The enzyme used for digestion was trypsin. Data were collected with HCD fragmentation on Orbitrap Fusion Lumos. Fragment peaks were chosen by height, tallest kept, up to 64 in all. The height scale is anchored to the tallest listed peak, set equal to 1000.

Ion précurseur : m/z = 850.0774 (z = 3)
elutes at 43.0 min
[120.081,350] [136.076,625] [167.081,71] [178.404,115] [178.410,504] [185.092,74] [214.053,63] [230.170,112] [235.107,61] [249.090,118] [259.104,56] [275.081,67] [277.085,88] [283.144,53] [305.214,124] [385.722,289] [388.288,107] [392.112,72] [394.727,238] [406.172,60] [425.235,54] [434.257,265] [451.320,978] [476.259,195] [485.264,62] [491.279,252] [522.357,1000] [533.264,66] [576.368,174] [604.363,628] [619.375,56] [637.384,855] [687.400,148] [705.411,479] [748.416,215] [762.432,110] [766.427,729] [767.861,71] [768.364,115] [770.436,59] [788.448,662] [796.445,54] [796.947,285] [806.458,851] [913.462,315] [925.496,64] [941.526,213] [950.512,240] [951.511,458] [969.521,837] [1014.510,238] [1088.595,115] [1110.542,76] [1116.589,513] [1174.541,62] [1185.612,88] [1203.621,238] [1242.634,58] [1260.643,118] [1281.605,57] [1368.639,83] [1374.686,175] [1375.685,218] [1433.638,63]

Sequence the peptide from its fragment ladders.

The precursor has m/z 850.0774 and charge 3+, which gives a neutral mass of 2547.210 Da.

We read the y series from the C-terminus, starting from water plus a proton (19.018):
y1 451.320: +432.302 = K(+304.21)
y2 522.357: +71.037 = A
y3 637.384: +115.027 = D
y4 766.427: +129.043 = E
y5 913.462: +147.035 = M(+15.99)
y6 1014.510: +101.048 = T
y7 1174.541: +160.031 = C(+57.02)
From the last y ion up to MH+: 1373.68 = residues left unassigned

b ladder (N-terminus first), start = proton (1.007):
b1 434.257: +433.250 = E with the terminal +304.21
b2 491.279: +57.022 = G
b3 604.363: +113.084 = L/I
b4 705.411: +101.048 = T
b5 806.458: +101.047 = T
b6 969.521: +163.063 = Y
b7 1116.589: +147.068 = F
b8 1203.621: +87.032 = S
b9 1260.643: +57.022 = G
b10 1374.686: +114.043 = N

The matched peptide is [TMTpro]-EGITTYFSGNC[Carbamidomethyl]TM[Oxidation]EDAK[TMTpro], calculated mass 2547.212 Da. Note that the steps do not separate L from I.

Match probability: 99%
Interpreted peaks:
120.081 → imm F
136.076 → imm Y
235.107 → internal FS
249.090 → internal TM[Oxidation]
259.104 → internal SGN
275.081 → internal NC[Carbamidomethyl]
277.085 → internal M[Oxidation]E
305.214 → tag ion
392.112 → internal M[Oxidation]ED
406.172 → internal FSGN
434.257 → b1
451.320 → y1
491.279 → b2
522.357 → y2
576.368 → a3
604.363 → b3
619.375 → y3-H2O
637.384 → y3
687.400 → b4-H2O
705.411 → b4
748.416 → y4-H2O
766.427 → y4
788.448 → b5-H2O
806.458 → b5
913.462 → y5
941.526 → a6
950.512 → y6-CH4SO
951.511 → b6-H2O
969.521 → b6
1014.510 → y6
1088.595 → a7
1110.542 → y7-CH4SO
1116.589 → b7
1174.541 → y7
1185.612 → b8-H2O
1203.621 → b8
1242.634 → b9-H2O
1260.643 → b9
1281.605 → y9-CH4SO
1368.639 → y10-CH4SO
1374.686 → b10
1375.685 → b10+i